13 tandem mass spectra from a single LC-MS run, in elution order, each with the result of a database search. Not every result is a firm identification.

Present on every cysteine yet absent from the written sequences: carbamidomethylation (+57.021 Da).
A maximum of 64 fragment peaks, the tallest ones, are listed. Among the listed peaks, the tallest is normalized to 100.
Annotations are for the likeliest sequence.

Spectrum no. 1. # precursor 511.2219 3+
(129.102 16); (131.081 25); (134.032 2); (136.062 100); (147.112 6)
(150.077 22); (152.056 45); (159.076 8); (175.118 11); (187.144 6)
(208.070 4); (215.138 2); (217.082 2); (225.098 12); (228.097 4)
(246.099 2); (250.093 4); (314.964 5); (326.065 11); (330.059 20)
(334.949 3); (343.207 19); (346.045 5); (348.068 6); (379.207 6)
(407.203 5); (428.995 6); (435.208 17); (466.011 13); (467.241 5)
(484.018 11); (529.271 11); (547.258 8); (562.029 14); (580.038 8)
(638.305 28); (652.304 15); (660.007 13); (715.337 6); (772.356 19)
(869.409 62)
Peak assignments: y1 +R = 175.118; y3 +PA = 343.207; y5 +GE = 529.271; y7 +GE = 715.337; y8 +G = 772.356; y9 +P = 869.409; y9^2+ = 435.208; y11^2+ +SH = 547.258; b2 +SA = 159.076; y13-H3PO4^2+ = 638.305; b3-H3PO4 = 228.097; a2 = 131.081
Leading candidate: SAS(ph)LSHPGGEGEPAR - 90%; or SASLS(ph)HPGGEGEPAR - 5%
Localization is not certain.
Elemental formula: C59H95N20O26P | Mass error: -1.6 ppm | Precursor neutral mass: 1530.644 Da

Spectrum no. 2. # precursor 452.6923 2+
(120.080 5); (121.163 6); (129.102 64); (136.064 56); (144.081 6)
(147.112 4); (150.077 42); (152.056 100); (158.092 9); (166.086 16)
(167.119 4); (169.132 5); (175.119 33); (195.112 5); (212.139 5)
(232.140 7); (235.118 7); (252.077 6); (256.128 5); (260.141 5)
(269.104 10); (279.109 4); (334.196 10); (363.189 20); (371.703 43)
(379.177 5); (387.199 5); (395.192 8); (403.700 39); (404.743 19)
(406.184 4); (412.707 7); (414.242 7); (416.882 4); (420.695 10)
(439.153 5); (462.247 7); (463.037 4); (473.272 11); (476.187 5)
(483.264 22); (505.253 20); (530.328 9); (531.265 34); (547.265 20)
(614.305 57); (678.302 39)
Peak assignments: y1 +R = 175.119; y2 +G = 232.140; y3 +M(ox) = 379.177; b2 +KM = 260.141; y1-NH3 = 158.092; y4-CH4SO = 414.242; y5-H3PO4 = 547.265; y6-H3PO4 = 678.302; parent-H3PO4^2+ = 403.700; parent-CH4SO^2+ = 420.695
Leading candidate: KMS(ph)VM(ox)GR - 98%
Elemental formula: C32H62N11O13PS2 | Mass error: -0.8 ppm | Precursor neutral mass: 903.370 Da

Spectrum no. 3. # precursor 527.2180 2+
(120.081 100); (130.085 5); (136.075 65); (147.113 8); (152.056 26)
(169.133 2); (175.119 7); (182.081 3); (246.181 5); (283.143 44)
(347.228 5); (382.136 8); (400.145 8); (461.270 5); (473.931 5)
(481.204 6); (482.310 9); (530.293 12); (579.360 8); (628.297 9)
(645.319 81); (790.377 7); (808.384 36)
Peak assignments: y1 +K = 147.113; y2 +V = 246.181; y3 +T = 347.228; y4 +N = 461.270; y1-NH3 = 130.085; y5-H3PO4 = 530.293; y6-H3PO4 = 645.319; y7-H3PO4 = 808.384; a2 = 283.143; imm F = 120.081; imm Y = 136.075
Leading candidate: FYDS(ph)NTVK - 95%
Elemental formula: C44H65N10O18P | Mass error: -0.1 ppm | Precursor neutral mass: 1052.421 Da

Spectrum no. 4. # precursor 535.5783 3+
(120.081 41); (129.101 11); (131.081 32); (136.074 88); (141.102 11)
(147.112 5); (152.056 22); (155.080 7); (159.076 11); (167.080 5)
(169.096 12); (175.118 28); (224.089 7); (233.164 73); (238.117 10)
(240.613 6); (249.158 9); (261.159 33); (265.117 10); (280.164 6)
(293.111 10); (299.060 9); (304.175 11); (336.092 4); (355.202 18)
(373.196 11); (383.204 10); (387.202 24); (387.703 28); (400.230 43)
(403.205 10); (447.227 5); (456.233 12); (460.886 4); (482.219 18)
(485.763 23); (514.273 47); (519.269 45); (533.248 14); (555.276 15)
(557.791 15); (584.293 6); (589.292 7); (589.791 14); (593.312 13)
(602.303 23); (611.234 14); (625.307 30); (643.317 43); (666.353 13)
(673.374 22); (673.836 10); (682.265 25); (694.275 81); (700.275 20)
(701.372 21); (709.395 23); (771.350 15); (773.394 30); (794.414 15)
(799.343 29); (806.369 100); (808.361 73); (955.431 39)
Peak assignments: y1 +R = 175.118; y3 +PQ = 400.230; y4 +N = 514.273; y5 +E = 643.317; y6 +Y = 806.369; b2 +RF = 304.175; b6 = 700.275; b7 +V = 799.343; y3-NH3 = 383.204; y5-H2O = 625.307; b3-H3PO4 = 373.196; b5-H2O = 611.234; b6-H3PO4 = 602.303; b6-H2O = 682.265; b7-H3PO4 = 701.372; a7 = 771.350; imm F = 120.081; imm Y = 136.074
Leading candidate: RFS(ph)GTAVYENPQR - 95%
Elemental formula: C66H102N21O24P | Mass error: -0.8 ppm | Precursor neutral mass: 1603.713 Da

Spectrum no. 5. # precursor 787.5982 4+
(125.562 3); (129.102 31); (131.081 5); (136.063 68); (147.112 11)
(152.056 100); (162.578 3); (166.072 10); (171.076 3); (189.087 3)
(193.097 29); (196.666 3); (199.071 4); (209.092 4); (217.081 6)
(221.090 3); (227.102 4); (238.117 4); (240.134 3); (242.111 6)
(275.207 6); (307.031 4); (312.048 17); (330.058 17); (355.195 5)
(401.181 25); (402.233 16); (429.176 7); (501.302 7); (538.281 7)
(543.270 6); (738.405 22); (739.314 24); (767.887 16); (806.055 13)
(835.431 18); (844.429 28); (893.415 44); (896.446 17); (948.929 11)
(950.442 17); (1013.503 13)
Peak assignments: y1 +K = 147.112; y2 +K = 275.207; y4 +PE = 501.302; y9^2+ = 538.281; y14^2+ = 767.887; y17^2+ +GSL = 896.446; y19^2+ +SF = 1013.503; y1-H2O = 129.102; b3-H2O = 242.111; a2 = 131.081
Leading candidate: ASTNNES(ph)SNHSFGSLGSLSDKESETPEKK - 30%; or ASTNNESS(ph)NHSFGSLGSLSDKESETPEKK - 25%; or AS(ph)TNNESSNHSFGSLGSLSDKESETPEKK - 20%; or AST(ph)NNESSNHSFGSLGSLSDKESETPEKK - 10%; or other - 15%
Localization is not certain.
Precursor neutral mass: 3146.364 Da

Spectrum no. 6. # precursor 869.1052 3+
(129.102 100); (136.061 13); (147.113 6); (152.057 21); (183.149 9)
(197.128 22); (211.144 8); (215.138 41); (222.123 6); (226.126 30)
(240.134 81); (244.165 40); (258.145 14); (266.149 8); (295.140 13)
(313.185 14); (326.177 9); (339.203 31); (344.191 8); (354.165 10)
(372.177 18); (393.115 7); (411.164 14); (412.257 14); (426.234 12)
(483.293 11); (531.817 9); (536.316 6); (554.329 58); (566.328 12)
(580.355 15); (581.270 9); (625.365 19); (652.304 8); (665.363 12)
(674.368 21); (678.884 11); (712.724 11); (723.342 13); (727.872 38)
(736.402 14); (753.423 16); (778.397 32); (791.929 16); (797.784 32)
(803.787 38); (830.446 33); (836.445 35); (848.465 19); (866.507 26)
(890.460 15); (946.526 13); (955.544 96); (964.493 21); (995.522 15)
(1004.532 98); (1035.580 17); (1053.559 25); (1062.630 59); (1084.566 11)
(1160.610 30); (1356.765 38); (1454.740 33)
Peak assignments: y1 +K = 147.113; y2 +P = 244.165; y3 +S(ph) = 411.164; y5 +AV = 581.270; y6 +A = 652.304; y7 +A = 723.342; y9 +IQ = 964.493; y11 +PV = 1160.610; b3 +ELE = 372.177; y1-H2O = 129.102; y3-H3PO4 = 313.185; y4-H3PO4 = 412.257; y5-H3PO4 = 483.293; y6-H3PO4 = 554.329; y7-H3PO4 = 625.365; y8-H3PO4 = 753.423; y9-H3PO4 = 866.507; y11-H3PO4 = 1062.630; y11-H3PO4^2+ = 531.817; y14-H3PO4 = 1454.740; y14-H3PO4^2+ = 727.872; y15-H3PO4^2+ = 791.929; y19-H3PO4^2+ = 1004.532; b3-H2O = 354.165; b9-H2O = 1035.580; b12-H3PO4^2+ = 674.368; a2 = 215.138; parent-H3PO4^3+ = 836.445; internal PI-CO = 183.149; internal PV = 197.128; internal PI = 211.144; internal EK-H2O = 240.134; internal EK = 258.145; internal PIQ = 339.203; internal QSK = 344.191; internal PQS(ph) = 393.115; internal PIQS = 426.234
Leading candidate: ELEKPIQSKPQS(ph)PVIQAAAVS(ph)PK - 99%
Elemental formula: C109H187N29O40P2 | Mass error: -1.1 ppm | Precursor neutral mass: 2604.294 Da

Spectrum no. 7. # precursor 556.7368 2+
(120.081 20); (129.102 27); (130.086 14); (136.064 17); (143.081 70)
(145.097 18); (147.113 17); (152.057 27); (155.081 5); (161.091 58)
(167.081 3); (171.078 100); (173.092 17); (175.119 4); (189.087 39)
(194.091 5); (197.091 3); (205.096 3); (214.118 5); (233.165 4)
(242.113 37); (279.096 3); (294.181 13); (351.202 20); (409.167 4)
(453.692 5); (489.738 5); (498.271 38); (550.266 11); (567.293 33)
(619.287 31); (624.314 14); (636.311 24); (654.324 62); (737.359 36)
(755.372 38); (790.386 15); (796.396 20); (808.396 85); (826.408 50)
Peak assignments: y1 +K = 147.113; y2 +F = 294.181; y3 +G = 351.202; y4 +F = 498.271; b2 +ST = 189.087; y1-H2O = 129.102; y1-NH3 = 130.086; y5-H3PO4 = 567.293; y6-H3PO4 = 654.324; y7-H3PO4 = 755.372; y8-H3PO4 = 826.408; y8-H2O^2+ = 453.692; b2-H2O = 171.078; b3-H2O = 242.113; a2 = 161.091; internal TA-CO = 145.097; internal TA-H2O = 155.081; internal TA = 173.092; internal FG = 205.096; imm F = 120.081
Leading candidate: STATSS(ph)FGFK - 70%; or STATS(ph)SFGFK - 25%
Localization is not certain.
Precursor neutral mass: 1111.459 Da

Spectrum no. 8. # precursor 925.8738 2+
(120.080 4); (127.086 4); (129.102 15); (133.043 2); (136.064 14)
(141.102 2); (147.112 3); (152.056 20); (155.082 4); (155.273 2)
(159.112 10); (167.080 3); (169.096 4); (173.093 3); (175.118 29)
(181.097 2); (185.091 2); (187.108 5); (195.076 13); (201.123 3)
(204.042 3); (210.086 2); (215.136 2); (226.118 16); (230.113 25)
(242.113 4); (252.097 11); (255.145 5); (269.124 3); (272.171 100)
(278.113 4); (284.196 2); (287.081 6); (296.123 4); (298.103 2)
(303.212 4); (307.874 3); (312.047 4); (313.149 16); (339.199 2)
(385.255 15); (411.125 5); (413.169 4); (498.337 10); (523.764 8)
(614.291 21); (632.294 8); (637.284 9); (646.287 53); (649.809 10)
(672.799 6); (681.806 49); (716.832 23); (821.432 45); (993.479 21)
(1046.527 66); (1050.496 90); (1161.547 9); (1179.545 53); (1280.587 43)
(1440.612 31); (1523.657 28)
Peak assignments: y1 +R = 175.118; y2 +P = 272.171; y3 +I = 385.255; y4 +L = 498.337; y6 +YC = 821.432; y8 +GD = 993.479; y9 +G = 1050.496; y10 +E = 1179.545; y11 +T = 1280.587; y12 +C = 1440.612; b2 +TQ = 230.113; b3 +T(ph) = 411.125; y2-NH3 = 255.145; y13-H3PO4 = 1523.657; b3-H3PO4 = 313.149; imm C(cam) = 133.043
Leading candidate: TQT(ph)CTEGGDYCLIPR - 98%
Elemental formula: C72H116N21O30PS2 | Mass error: -2.5 ppm | Precursor neutral mass: 1849.733 Da

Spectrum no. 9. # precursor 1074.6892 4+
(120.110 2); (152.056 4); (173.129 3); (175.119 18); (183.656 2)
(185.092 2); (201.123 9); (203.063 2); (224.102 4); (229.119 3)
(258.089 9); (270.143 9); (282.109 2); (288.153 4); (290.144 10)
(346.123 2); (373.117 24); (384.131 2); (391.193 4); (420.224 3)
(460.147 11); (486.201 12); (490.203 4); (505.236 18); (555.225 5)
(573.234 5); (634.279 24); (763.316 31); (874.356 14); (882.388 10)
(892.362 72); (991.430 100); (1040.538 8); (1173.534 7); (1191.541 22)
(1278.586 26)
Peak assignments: y1 +R = 175.119; y2 +D = 290.144; y3 +T = 391.193; y4 +N = 505.236; y5 +E = 634.279; y6 +E = 763.316; y7 +E = 892.362; y8 +V = 991.430; y10 +SI = 1191.541; y11 +S = 1278.586; y15^2+ = 882.388; b2 +LS = 201.123; b3 +S = 288.153; y7-H2O = 874.356; y10-H2O = 1173.534; b3-H2O = 270.143; a2 = 173.129; internal SP = 185.092; internal DL = 229.119; internal CP = 258.089; internal SEE = 346.123; internal PCD = 373.117; internal SPCD = 460.147; internal PCDL = 486.201; internal PCDLS = 573.234
Leading candidate: LSSSEETESTQCCPGS(ph)PVAQTESPCDLSSIVEEENTDR - 35%; or LSSSEETESTQCCPGSPVAQTES(ph)PCDLSSIVEEENTDR - 25%; or LSSSEETES(ph)TQCCPGSPVAQTESPCDLSSIVEEENTDR - 10%; or LSSS(ph)EETESTQCCPGSPVAQTESPCDLSSIVEEENTDR - 5%; or other - 25%
Localization is not certain.
Precursor neutral mass: 4294.728 Da

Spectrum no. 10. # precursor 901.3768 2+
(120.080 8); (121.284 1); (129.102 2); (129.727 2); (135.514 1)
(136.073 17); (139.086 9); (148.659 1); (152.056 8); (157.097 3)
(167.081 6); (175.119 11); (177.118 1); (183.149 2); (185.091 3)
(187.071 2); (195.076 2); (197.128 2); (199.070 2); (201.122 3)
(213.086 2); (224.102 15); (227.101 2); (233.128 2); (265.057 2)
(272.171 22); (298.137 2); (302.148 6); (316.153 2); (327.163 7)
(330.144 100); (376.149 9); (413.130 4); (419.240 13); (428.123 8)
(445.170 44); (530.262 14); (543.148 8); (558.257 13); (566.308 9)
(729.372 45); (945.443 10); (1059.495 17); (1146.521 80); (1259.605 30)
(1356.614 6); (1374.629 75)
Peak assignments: y1 +R = 175.119; y2 +P = 272.171; y3 +F = 419.240; y4 +F = 566.308; y5 +Y = 729.372; y7 +TD = 945.443; y8 +N = 1059.495; y9 +S = 1146.521; y10 +I = 1259.605; y11 +D = 1374.629; b2 +S(ph)P = 265.057; b3 +Y = 428.123; b4 +D = 543.148; y11-H2O = 1356.614; b2-H3PO4 = 167.081; b3-H3PO4 = 330.144; b4-H3PO4 = 445.170; b5-H3PO4 = 558.257; internal IS = 201.122; internal DIS-H2O = 298.137; internal DIS = 316.153; internal PYD = 376.149; imm F = 120.080; imm Y = 136.073
Leading candidate: S(ph)PYDISNTDYFFPR - 99%
Elemental formula: C80H109N18O28P | Mass error: -0.3 ppm | Precursor neutral mass: 1800.739 Da

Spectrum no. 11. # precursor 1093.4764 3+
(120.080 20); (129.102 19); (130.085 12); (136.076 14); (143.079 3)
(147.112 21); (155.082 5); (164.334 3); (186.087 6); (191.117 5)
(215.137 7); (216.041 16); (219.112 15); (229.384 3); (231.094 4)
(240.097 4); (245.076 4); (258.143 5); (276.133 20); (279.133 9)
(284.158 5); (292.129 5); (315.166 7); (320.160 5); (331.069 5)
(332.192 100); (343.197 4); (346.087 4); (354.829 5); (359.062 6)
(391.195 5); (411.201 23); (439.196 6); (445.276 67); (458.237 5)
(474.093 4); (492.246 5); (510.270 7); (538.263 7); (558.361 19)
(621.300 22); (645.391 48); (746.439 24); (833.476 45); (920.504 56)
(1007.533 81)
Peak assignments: y1 +K = 147.112; y3 +GQ = 332.192; y4 +L = 445.276; y5 +L = 558.361; y6 +S = 645.391; y7 +T = 746.439; y8 +S = 833.476; y9 +S = 920.504; y10 +S = 1007.533; b2 +FA = 219.112; b3 +G = 276.133; b4 +Y = 439.196; b5 +V = 538.263; y1-H2O = 129.102; y1-NH3 = 130.085; y2-NH3 = 258.143; y3-NH3 = 315.166; b6-H2O = 621.300; a2 = 191.117; a4 = 411.201; a5 = 510.270; internal AA = 143.079; internal GQ = 186.087; internal ED = 245.076; internal AGY = 292.129; internal GYV = 320.160; internal DDD = 346.087; internal AGYV = 391.195; imm F = 120.080; imm Y = 136.076
Leading candidate: FAGYVTS(ph)IAATELEDDDDDYSSSTSLLGQK - 40%; or FAGYVTSIAAT(ph)ELEDDDDDYSSSTSLLGQK - 25%; or FAGYVT(ph)SIAATELEDDDDDYSSSTSLLGQK - 20%
Localization is not certain.
Precursor neutral mass: 3277.407 Da

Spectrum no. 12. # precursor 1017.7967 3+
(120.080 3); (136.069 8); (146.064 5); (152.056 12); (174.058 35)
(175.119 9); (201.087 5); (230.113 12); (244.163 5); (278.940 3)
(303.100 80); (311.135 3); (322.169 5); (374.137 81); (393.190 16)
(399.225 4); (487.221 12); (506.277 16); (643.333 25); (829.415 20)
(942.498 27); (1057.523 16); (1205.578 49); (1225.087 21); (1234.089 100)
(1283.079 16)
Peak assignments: y1 +R = 175.119; y3 +SM = 393.190; y4 +L = 506.277; y5 +H = 643.333; y5^2+ = 322.169; y6 +W = 829.415; y7 +L = 942.498; y8 +D = 1057.523; y24^2+ = 1283.079; b1 +(ac)-M = 174.058; b2 +E = 303.100; b3 +A = 374.137; b4 +L = 487.221; y23-H3PO4^2+ = 1205.578; y24-H3PO4^2+ = 1234.089; a1 = 146.064; internal EA = 201.087
Leading candidate: (ac)-MEALGPGGDRAS(ph)PASSTSSLDLWHLSMR - 40%; or (ac)-MEALGPGGDRASPASSTS(ph)SLDLWHLSMR - 10%; or (ac)-MEALGPGGDRASPASS(ph)TSSLDLWHLSMR - 10%; or (ac)-MEALGPGGDRASPAS(ph)STSSLDLWHLSMR - 10%; or other - 30%
Localization is not certain.
Precursor neutral mass: 3050.368 Da

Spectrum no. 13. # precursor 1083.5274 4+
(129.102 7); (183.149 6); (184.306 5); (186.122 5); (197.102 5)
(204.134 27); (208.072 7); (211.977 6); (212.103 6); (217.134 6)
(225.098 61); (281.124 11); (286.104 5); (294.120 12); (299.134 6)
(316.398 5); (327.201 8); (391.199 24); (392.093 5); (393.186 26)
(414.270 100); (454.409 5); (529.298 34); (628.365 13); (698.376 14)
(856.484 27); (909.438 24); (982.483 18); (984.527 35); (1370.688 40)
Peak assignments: y2 +GK = 204.134; y4 +PL = 414.270; y5 +D = 529.298; y6 +V = 628.365; y8 +EV = 856.484; y9 +Q = 984.527; y13^2+ = 698.376; b2 +SH = 225.098; b3 +S(ph) = 392.093; y1-H2O = 129.102; y2-H2O = 186.122; b3-H3PO4 = 294.120; b4-H3PO4 = 393.186; b18-H3PO4^2+ = 982.483; a2 = 197.102; internal PN = 212.103; internal PNS-H2O = 281.124; internal PNS = 299.134
Leading candidate: SHS(ph)VGGPLQNIDFTQRPFHGISTVS(ph)LPNSLQEVVDPLGK - 30%; or SHS(ph)VGGPLQNIDFTQRPFHGIS(ph)TVSLPNSLQEVVDPLGK - 25%; or SHS(ph)VGGPLQNIDFTQRPFHGIST(ph)VSLPNSLQEVVDPLGK - 10%; or SHS(ph)VGGPLQNIDFT(ph)QRPFHGISTVSLPNSLQEVVDPLGK - 5%; or other - 30%
Localization is not certain.
Precursor neutral mass: 4330.080 Da

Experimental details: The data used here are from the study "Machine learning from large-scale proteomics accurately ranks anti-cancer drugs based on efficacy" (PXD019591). organism=Homo sapiens. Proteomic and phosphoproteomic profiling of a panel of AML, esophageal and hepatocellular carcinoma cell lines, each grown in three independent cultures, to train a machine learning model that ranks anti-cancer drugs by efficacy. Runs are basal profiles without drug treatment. Sample details: material: cancer cell line. Peptides were produced with trypsin as the protease. Acquisition instrument: Q Exactive Plus.